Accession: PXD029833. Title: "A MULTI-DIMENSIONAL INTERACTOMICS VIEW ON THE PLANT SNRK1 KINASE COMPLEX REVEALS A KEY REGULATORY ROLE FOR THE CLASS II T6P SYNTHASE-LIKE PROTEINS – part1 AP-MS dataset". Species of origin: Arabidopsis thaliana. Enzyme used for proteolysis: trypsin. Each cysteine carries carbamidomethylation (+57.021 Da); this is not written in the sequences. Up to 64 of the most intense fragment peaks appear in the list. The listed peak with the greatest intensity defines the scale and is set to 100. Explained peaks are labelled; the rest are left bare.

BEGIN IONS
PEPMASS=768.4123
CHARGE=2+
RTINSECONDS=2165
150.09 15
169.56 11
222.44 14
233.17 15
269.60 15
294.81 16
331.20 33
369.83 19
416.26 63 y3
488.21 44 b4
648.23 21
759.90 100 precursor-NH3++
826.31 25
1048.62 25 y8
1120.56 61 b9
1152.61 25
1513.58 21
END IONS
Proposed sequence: TRDDKYLLDLQR, probability 60%; else anything else, probability 40%
Precursor neutral mass: 1534.810 Da